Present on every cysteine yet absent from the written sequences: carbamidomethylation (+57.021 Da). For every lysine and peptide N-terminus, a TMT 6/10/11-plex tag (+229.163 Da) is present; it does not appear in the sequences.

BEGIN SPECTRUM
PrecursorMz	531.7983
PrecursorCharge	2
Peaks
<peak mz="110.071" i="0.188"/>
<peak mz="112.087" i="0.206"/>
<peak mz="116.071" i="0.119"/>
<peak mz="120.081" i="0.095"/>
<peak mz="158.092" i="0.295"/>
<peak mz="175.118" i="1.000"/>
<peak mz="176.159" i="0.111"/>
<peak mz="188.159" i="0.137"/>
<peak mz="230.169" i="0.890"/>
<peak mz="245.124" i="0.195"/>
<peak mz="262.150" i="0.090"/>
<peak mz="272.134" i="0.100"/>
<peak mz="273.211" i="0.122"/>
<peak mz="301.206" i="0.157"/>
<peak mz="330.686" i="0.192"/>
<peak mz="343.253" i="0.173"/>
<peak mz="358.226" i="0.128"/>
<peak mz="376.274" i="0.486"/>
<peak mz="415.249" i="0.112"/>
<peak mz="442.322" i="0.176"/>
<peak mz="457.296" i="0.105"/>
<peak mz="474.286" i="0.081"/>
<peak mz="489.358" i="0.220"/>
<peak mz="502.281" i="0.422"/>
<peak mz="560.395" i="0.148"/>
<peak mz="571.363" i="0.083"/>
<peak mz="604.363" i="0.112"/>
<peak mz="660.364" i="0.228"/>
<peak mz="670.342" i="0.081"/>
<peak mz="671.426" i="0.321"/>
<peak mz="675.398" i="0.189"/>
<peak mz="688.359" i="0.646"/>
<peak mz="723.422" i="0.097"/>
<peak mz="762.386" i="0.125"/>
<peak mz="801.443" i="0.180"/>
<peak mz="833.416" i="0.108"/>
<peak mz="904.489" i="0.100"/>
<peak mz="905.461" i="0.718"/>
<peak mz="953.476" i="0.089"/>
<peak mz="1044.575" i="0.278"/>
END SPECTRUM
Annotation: 175.118: y1, 262.150: y2, 762.386: y6, 301.206: b1, 415.249: b2, 502.281: b3, 688.359: b4, 801.443: b5, 158.092: y1-NH3, 245.124: y2-NH3, 670.342: b4-H2O, 273.211: a1, 474.286: a3, 660.364: a4, 112.087: imm(R-NH3), 230.169: cleaved tag
Call: ANSWISR (confidence 99%)
Species: Nematostella vectensis | Precursor neutral mass: 1061.582 Da | Residues the ladder does not order: none

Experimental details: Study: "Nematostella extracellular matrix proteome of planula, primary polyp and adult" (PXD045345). The sample under study is from Nematostella vectensis. Conditions of this sample: material: decellularized mesoglea (extracellular matrix). The digestion used trypsin. Spectra from Q Exactive.